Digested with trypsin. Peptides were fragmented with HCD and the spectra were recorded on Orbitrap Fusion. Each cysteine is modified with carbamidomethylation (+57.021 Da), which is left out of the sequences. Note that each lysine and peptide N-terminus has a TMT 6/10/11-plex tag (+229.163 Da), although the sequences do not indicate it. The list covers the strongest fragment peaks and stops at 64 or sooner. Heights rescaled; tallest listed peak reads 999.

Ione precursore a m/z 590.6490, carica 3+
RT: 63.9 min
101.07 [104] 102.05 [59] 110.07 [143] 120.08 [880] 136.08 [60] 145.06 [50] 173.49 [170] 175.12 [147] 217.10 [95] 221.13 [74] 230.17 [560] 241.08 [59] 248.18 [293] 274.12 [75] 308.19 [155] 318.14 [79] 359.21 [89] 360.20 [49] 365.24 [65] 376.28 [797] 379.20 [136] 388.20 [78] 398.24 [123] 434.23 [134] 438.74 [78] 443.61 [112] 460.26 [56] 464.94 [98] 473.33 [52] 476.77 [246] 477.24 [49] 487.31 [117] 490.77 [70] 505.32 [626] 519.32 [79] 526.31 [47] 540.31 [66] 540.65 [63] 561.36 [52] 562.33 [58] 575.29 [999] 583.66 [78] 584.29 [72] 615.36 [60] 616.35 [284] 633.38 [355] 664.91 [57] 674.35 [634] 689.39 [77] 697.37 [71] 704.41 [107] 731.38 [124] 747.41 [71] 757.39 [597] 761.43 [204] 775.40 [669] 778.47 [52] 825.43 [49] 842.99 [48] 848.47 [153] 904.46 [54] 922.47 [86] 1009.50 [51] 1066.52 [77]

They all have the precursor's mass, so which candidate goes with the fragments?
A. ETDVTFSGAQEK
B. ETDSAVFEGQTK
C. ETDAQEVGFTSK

Answer: A

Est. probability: 99%
Annotated peaks: {"y1 +K": 376.28, "y2 +E": 505.32, "y3 +Q": 633.38, "y4 +A": 704.41, "y5 +G": 761.43, "y6 +S": 848.47, "b1 +E": 359.21, "b2 +T": 460.26, "b3 +D": 575.29, "b4 +V": 674.35, "b5 +T": 775.40, "b6 +F": 922.47, "b7 +S": 1009.50, "b8 +G": 1066.52, "y2-H2O": 487.31, "y3-H2O": 615.36, "y3-NH3": 616.35, "y3-H2O++": 308.19, "b5-H2O": 757.39, "b6-H2O": 904.46, "a5": 747.41, "int. SG": 145.06, "Q immonium": 101.07, "E immonium": 102.05, "F immonium": 120.08, "whole tag": 230.17}
Probable second peptide in the scan: KKM[Oxidation]EGDLNEMEIQLSHANR, 5+, precursor 590.12. Ions: y1 175.12, y3 360.20, y5 584.29, y6 697.37, y7 825.43